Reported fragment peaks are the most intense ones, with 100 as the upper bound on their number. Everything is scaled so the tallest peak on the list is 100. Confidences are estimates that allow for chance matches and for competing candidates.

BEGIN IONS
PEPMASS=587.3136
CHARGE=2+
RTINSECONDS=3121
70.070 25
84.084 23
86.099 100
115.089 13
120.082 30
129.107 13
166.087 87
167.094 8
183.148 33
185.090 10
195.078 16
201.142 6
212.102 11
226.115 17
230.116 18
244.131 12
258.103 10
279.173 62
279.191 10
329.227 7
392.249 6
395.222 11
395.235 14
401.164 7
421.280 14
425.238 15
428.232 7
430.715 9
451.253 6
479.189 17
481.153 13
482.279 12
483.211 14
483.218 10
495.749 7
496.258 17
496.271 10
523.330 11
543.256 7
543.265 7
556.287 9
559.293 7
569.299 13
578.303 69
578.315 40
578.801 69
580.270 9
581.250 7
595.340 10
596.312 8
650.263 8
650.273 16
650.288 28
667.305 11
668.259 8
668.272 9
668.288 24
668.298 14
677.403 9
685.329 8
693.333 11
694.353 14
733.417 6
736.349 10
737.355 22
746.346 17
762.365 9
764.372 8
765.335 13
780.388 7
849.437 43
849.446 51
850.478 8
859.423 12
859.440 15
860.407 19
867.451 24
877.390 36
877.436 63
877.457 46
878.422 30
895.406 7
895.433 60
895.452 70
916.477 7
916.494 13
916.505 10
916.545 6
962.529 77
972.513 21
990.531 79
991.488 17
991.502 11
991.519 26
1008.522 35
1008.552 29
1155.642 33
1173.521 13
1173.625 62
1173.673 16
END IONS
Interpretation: QEDKPSPLLF
ID confidence: near certain, 99%
Calculated mass: 1172.6077 Da
Precursor error: +4.2 ppm
Bonds covered: 5 of 9
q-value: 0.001
Protein's organism: Homo sapiens
Neutral mass: 1172.613 Da
Marked peaks:
m/z 166.087: y1
m/z 279.173: y2
m/z 392.249: y3
m/z 916.505: y8
m/z 258.103: b2
m/z 685.329: b6
m/z 895.452: b8
m/z 1008.522: b9
m/z 483.218: b4-H2O
m/z 580.270: b5-H2O
m/z 581.250: b5-NH3
m/z 667.305: b6-H2O
m/z 668.288: b6-NH3
m/z 764.372: b7-H2O
m/z 765.335: b7-NH3
m/z 877.436: b8-H2O
m/z 878.422: b8-NH3
m/z 990.531: b9-H2O
m/z 991.502: b9-NH3
m/z 495.749: b9-H2O++
m/z 496.258: b9-NH3++
m/z 230.116: a2
m/z 867.451: a8
m/z 578.303: p-H2O++
m/z 578.801: p-NH3++
m/z 1173.625: p
m/z 395.222: internal PSPL
m/z 86.099: Imm-L/I
m/z 120.082: Imm-F
m/z 167.094: y1 isotope
m/z 991.519: b9-H2O isotope

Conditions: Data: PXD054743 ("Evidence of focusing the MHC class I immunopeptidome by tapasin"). The sample was obtained from Homo sapiens. The sample: strain: LCL 721.220; material: B-lymphoblast cell line; genotype: HLA-B*44:05 W147A mutant with tapasin; extract: MHC class I immunoaffinity purified peptides, acid eluted; fraction: 4. Sample preparation did not include digestion with a protease. Analysis was carried out on TripleTOF 5600.